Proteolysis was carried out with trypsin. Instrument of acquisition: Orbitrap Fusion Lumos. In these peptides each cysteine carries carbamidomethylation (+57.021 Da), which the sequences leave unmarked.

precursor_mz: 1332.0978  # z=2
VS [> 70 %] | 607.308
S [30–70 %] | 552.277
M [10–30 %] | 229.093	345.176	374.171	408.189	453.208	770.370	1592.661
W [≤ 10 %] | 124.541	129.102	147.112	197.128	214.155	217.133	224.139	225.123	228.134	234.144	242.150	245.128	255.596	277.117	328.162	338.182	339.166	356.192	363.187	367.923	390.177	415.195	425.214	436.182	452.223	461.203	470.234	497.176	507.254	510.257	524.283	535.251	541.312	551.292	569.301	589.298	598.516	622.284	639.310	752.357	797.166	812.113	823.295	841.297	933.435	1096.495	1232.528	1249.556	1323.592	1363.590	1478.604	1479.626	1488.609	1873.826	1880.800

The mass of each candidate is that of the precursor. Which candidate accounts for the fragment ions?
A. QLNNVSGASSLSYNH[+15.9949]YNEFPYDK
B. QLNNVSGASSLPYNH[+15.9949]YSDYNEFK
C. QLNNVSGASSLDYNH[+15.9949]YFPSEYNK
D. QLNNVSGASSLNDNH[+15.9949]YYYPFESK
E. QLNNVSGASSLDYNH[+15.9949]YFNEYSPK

Answer: D (QLNNVSGASSLNDNH[+15.9949]YYYPFESK).

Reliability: 90%
Peak identities: y1-18 129.10, y1 147.11, a2 214.16, int PF-28 217.13, b2-18 224.14, b2-17 225.12, int LN 228.13, int NN 229.09, y2 234.14, b2 242.15, int PF 245.13, int FE 277.12, int NNV 328.16, b3-18 338.18, b3-17 339.17, y3-18 345.18, b3 356.19, y3 363.19, int PFE 374.17, int YPF 408.19, int NNVS 415.20, b4-18 452.22, b4-17 453.21, int PFES 461.20, b4 470.23, int NDNH[+15.9949] 497.18, y4 510.26, a5 541.31, b5-18 551.29, b5-17 552.28, b5 569.30, y5-18 589.30, y5 607.31, b6-17 639.31, y6-18 752.36, y6 770.37, y7 933.44, y8 1096.50, y9-17 1232.53, y9 1249.56, precursor-17^2 1323.59, y10 1363.59, y12 1592.66